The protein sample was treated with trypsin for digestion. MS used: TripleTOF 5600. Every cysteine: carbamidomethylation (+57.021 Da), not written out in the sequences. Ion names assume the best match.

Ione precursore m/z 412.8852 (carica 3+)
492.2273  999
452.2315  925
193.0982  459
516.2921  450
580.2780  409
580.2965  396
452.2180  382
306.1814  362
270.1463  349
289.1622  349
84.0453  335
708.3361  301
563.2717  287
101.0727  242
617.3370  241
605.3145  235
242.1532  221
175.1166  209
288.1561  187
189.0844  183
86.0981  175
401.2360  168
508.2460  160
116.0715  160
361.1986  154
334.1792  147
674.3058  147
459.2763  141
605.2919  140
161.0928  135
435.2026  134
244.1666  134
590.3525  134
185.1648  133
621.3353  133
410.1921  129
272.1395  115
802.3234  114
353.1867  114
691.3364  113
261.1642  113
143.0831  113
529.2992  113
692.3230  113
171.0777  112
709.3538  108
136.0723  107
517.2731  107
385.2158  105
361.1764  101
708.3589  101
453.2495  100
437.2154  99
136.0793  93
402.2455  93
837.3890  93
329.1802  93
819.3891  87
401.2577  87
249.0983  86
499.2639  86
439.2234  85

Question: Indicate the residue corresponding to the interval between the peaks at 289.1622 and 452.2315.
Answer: Peak-to-peak difference 163.0693; matches tyrosine (Y), residue mass 163.0633.

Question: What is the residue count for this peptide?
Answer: Residues: 10.

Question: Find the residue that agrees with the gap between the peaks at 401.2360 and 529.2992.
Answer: The step is 128.0632; glutamine (Q) has residue mass 128.0586 and matches it.

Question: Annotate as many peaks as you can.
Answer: 175.1166: y1; 289.1622: y2; 452.2315: y3; 580.2780: y4; 708.3361: y5; 189.0844: b2; 288.1561: b3; 401.2360: b4; 529.2992: b5; 272.1395: y2-17; 435.2026: y3-17; 819.3891: y6-17; 410.1921: y6-17(2+); 171.0777: b2-18; 270.1463: b3-18; 161.0928: a2; 86.0981: L/I immonium; 136.0723: Y immonium

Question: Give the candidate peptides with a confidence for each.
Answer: STVLQQQYNR
Probability correct: 99%